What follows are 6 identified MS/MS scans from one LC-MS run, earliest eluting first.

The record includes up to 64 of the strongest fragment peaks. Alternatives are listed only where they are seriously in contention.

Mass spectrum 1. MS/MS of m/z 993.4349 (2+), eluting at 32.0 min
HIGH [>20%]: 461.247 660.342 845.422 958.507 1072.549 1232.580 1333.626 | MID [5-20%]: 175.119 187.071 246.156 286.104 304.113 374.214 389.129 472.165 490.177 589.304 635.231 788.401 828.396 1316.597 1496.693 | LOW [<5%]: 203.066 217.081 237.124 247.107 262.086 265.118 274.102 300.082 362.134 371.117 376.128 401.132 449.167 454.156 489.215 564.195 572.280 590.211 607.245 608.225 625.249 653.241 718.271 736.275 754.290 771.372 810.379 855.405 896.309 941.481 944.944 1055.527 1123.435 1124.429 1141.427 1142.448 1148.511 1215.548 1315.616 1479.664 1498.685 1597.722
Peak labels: y8 845.42 | y12 1333.63 | y11 1232.58 | y6 660.34 | y10 1072.55 | y4 461.25 | y9 958.51 | y5 589.30 | y13 1496.69 | y7 788.40 | b5 490.18 | y8-NH3 828.40 | y1 175.12 | b5-H2O 472.17 | y2 246.16 | internal SDT 304.11 | y3 374.21 | y12-NH3 1316.60 | b6-H2O 635.23 | internal SDT-H2O 286.10 | b2 187.07 | b4 389.13 | internal TY 265.12 | b6 653.24 | b4-H2O 371.12 | b7-H2O 736.28 | y11-NH3 1215.55 | internal TY-CO 237.12 | internal TC[+57.0215] 262.09 | y10-NH3 1055.53 | b7 754.29 | internal TC[+57.0215]NI 489.22 | y7-NH3 771.37 | internal TC[+57.0215]N 376.13 | b8-H2O 896.31 | internal TY-H2O 247.11 | y5-NH3 572.28 | y9-NH3 941.48 | internal DS 203.07 | y13-NH3 1479.66 | b3 274.10 | internal DT 217.08 | b10-NH3 1124.43 | b10-H2O 1123.44 | a6 625.25 | y12-H2O 1315.62
Sequence: ADSDTYTC[+57.0215]NIGQAQSQAR
Conf.: firm
Lower-ranked matches: none close

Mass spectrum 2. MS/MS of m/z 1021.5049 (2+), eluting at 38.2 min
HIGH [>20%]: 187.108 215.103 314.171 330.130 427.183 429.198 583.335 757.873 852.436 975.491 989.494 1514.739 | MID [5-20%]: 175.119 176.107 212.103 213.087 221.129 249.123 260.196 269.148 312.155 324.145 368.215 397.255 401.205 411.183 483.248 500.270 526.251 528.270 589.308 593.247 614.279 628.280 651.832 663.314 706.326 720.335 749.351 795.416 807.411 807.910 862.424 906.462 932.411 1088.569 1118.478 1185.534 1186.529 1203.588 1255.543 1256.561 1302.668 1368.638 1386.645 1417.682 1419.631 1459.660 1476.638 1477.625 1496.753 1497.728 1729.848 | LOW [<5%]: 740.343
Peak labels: b4 429.20 | y13 1514.74 | b2 215.10 | y7 852.44 | y13++ 757.87 | y8 989.49 | internal DVD 330.13 | b3 314.17 | y4 583.34 | internal DVPD 427.18 | a2 187.11 | y9 1088.57 | y10 1203.59 | internal PDVDV 526.25 | b5 528.27 | internal PDVDVH 663.31 | a5 500.27 | y6 795.42 | y14++ isotope 807.91 | internal PD 213.09 | y11 1302.67 | y13-NH3++ 749.35 | y3 397.26 | y2 260.20 | y13-NH3 1497.73 | y14++ 807.41 | internal WH 324.15 | a4 401.21 | internal DVP 312.16 | b14 1459.66 | b4-H2O 411.18 | y11++ 651.83 | y12 1417.68 | b7 740.34
Sequence: VDVDVPDVDVHGPDWHLK
Conf.: firm
Lower-ranked matches: none close

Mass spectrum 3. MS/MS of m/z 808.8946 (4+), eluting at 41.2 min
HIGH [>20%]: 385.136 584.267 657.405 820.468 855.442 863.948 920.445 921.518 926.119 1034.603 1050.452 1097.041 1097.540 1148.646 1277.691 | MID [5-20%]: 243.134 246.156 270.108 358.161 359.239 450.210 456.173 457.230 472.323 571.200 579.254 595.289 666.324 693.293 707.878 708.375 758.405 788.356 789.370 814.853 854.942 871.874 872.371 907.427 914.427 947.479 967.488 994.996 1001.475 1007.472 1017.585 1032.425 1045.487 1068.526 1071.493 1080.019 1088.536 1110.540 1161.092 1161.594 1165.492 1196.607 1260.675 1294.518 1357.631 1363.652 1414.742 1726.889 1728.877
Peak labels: y15++ 863.95 | y25+++ 926.12 | y8 921.52 | y10 1148.65 | y11 1277.69 | y19++ isotope 1097.54 | internal DPGD 385.14 | y7 820.47 | y6 657.41 | y19++ 1097.04 | internal PGDDAK 584.27 | y15-NH3++ 855.44 | y9 1034.60 | y12 1414.74 | y12++ isotope 708.38 | y12++ 707.88 | internal DPG 270.11 | internal PGDDA 456.17 | y20++ isotope 1161.59 | y9-NH3 1017.59 | internal LED 358.16 | y15-H2O++ 854.94 | y15 1726.89 | internal LE 243.13 | y3 359.24 | y13++ 758.41 | y4 472.32 | y20++ 1161.09 | internal PNTHE 579.25 | b4 457.23 | y21++ 1196.61 | y17++ 995.00 | internal PNTHEN 693.29 | y18++ 1068.53 | y2 246.16 | y19-NH3++ 1088.54 | y27+++ 1007.47 | internal PNTH 450.21 | y11-NH3 1260.68
Sequence: VLEDPGDDAKGFFDPNTHENLTYGQLLAR
Conf.: firm
Lower-ranked matches: none close

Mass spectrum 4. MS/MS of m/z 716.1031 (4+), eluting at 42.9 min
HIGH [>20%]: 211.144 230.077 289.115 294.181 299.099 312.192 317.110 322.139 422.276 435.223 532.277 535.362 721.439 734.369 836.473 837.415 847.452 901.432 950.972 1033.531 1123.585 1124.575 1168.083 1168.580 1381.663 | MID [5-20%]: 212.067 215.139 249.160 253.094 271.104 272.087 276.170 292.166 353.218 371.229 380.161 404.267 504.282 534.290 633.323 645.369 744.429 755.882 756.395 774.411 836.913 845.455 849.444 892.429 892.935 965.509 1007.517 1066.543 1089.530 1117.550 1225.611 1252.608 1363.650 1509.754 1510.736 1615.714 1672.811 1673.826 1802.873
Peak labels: b3 230.08 | y19++ isotope 1168.58 | y2 294.18 | y3 422.28 | b4 317.11 | internal TGY 322.14 | internal PI 211.14 | y19++ 1168.08 | y11 1381.66 | y9 1123.59 | y5 721.44 | b4-H2O 299.10 | y15++ 950.97 | a4 289.12 | y13++ isotope 837.42 | internal PITGY 532.28 | y14++ 901.43 | internal ITGY 435.22 | y4 535.36 | y6 836.47 | internal PIT 312.19 | y10 1252.61 | y18++ 1117.55 | y16++ 1007.52 | b3-H2O 212.07 | y13++ 836.91 | y13 isotope 1673.83 | internal YK 292.17 | y14-NH3++ 892.94 | internal IT 215.14 | y7 965.51 | y2-H2O 276.17 | y12 1509.75 | y11-H2O 1363.65 | y8 1066.54 | y13 1672.81 | y14-H2O++ 892.43 | y3-H2O 404.27
Sequence: DGGSPITGYLVEYKEEGTEDWIKFK
Conf.: firm
Lower-ranked matches: none close

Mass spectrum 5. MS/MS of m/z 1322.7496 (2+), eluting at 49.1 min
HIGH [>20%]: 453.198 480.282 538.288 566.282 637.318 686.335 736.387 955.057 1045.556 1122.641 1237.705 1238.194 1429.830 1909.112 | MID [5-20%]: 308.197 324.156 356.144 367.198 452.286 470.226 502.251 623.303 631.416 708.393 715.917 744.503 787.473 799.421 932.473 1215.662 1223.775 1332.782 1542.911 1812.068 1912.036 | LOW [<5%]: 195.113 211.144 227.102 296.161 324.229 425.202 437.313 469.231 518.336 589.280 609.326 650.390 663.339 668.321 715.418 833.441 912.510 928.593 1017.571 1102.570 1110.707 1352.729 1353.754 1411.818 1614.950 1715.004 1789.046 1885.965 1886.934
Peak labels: y13 1429.83 | internal PPEEI 566.28 | y18 1909.11 | internal PPEE 453.20 | b7 736.39 | y6 686.34 | internal PPTAI 480.28 | y18++ 955.06 | y10 1122.64 | y23++ 1237.71 | y4 502.25 | a7 708.39 | internal PPTA 367.20 | y7 799.42 | internal PPE 324.16 | internal PPIPLL 631.42 | internal PEE 356.14 | internal IPP 308.20 | b12 1215.66 | y17 1812.07 | b6 623.30 | y14 1542.91 | y13++ isotope 715.92 | y12 1332.78 | internal PPIPL 518.34 | internal PPT 296.16 | internal IPL 324.23 | y8 912.51 | y6-H2O 668.32 | y13++ 715.42 | internal PP 195.11 | y5 589.28 | internal PPEEIP 663.34 | internal PEEI 469.23 | internal IP 211.14 | b8 833.44 | internal PE 227.10 | y16 1715.00 | y13-H2O 1411.82 | internal IPLL 437.31 | b11 1102.57
Sequence: AVPPEEIPPTAIPPIPLLLPSPEEK
Conf.: firm
Lower-ranked matches: none close

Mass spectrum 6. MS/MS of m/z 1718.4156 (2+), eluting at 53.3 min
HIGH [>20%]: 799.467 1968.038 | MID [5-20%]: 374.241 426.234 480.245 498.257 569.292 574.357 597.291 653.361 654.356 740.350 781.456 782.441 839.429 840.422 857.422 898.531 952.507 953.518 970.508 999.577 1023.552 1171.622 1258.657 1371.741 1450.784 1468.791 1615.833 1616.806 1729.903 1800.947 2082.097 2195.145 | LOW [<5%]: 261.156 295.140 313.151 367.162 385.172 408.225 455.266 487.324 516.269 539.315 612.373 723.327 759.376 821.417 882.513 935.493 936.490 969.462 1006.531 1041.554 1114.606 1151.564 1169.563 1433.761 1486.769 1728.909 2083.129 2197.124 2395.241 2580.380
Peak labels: y7 799.47 | y19 1968.04 | y12 1258.66 | b9-H2O 839.43 | b9-NH3 840.42 | y9 999.58 | internal TVPQ 426.23 | y7-NH3 782.44 | b8-H2O 740.35 | b6-H2O 569.29 | y3 374.24 | b9 857.42 | y15 1615.83 | y7-H2O 781.46 | b15-H2O 1450.78 | y5 574.36 | b15 1468.79 | y8 898.53 | y21 2195.15 | b10-H2O isotope 953.52 | y11 1171.62 | b10 970.51 | y16 isotope 1729.90 | b5-H2O 498.26 | b10-H2O 952.51 | b11-H2O 1023.55 | internal PQSILN 653.36 | y13 1371.74 | internal PQS 313.15 | internal PQSIL 539.32 | y10 1114.61 | y16 1728.91 | b4-H2O 385.17 | y23 2395.24 | y2 261.16 | y14 1486.77 | internal PQS-H2O 295.14 | b11 1041.55 | y4 487.32 | b5 516.27
Sequence: EATTLANGVLASLNLPAAIEDISGDTVPQSILNK
Conf.: firm
Lower-ranked matches: none close

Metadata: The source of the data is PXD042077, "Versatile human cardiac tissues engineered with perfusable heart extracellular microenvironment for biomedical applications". The sample under study is from Sus scrofa domesticus. Porcine hearts decellularized and processed to ECM hydrogel; bottom-up proteomics digestion; LC-MS/MS on Q Exactive HF. Sample conditions: material: decellularized heart extracellular matrix hydrogel. Proteins were subjected to digestion with trypsin. Fragmentation by HCD; spectra measured on Q Exactive HF.